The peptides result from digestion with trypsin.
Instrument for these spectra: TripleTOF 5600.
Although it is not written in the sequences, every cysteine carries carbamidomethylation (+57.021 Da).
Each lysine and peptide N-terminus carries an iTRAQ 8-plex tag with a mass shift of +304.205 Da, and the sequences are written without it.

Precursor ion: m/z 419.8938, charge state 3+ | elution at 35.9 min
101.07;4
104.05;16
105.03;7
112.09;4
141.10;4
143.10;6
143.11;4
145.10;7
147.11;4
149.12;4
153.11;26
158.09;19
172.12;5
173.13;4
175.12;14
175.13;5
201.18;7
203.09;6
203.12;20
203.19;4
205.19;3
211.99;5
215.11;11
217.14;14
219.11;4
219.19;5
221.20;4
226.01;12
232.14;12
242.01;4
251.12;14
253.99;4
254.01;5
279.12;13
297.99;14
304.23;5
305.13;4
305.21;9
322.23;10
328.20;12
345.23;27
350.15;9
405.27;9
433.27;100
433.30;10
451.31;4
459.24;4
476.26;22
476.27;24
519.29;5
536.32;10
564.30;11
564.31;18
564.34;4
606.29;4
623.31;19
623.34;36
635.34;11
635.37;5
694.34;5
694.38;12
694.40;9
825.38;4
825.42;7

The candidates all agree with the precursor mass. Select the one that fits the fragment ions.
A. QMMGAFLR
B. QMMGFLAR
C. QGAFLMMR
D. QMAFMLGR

Answer: D, QMAFMLGR. Matches among the b and y ions: 5 for A, 5 for B, 3 for C and 10 for D.

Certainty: 99%
Explained peaks: 175.12 = y1; 232.14 = y2; 345.23 = y3; 476.26 = y4; 623.34 = y5; 694.38 = y6; 825.42 = y7; 433.27 = b1; 564.31 = b2; 635.34 = b3; 158.09 = y1-17; 215.11 = y2-17; 328.20 = y3-17; 459.24 = y4-17; 405.27 = a1; 536.32 = a2; 203.09 = internal MA; 219.11 = internal AF; 251.12 = internal FM-28; 279.12 = internal FM; 350.15 = internal MAF; 101.07 = imm(Q); 104.05 = imm(M); 112.09 = imm(R-17)